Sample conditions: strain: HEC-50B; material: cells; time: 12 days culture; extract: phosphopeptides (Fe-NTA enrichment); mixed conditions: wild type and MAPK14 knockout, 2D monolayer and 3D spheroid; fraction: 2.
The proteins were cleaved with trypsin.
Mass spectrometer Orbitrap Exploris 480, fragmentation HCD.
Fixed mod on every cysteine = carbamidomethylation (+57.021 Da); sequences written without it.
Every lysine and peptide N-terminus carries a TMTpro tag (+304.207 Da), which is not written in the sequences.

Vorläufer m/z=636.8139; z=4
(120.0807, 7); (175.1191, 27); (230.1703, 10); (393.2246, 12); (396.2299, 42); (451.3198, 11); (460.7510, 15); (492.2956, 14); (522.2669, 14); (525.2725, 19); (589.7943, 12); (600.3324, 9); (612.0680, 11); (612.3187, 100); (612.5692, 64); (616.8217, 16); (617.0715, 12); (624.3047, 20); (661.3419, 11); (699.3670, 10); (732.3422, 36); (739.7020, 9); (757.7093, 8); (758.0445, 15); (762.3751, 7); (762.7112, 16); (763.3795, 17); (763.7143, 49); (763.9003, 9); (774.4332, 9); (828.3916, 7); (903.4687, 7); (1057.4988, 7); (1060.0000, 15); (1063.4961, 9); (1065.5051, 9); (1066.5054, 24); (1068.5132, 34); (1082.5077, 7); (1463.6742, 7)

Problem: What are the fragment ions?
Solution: 175.1191 (y1 +R), 393.2246 (y3 +AF), 522.2669 (y4 +E), 396.2299 (y6++ +IR), 460.7510 (y7++ +E), 525.2725 (y8++ +E), 589.7943 (y9++ +E), 492.2956 (b3++ +MKD), 600.3324 (b5++ +TD), 661.3419 (y5-NH3), 774.4332 (y6-NH3), 903.4687 (y7-NH3), 624.3047 (y10-H3PO4++), 1463.6742 (y12-H3PO4), 732.3422 (y12-H3PO4++), 699.3670 (b7-H3PO4++), 612.3187 (p-H3PO4++++), 120.0807 (imm F), 612.5692 (p-H3PO4++++ M+1)

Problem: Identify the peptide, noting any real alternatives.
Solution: MKDTDS[+79.9663]EEEIREAFR
Estimated confidence: firm

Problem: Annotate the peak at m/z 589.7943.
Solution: m/z 589.7943 is identified as y9++, representing the last 9 residues (EEEIREAFR), charge 2+.

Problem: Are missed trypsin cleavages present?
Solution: 2 missed, following K2 and R11.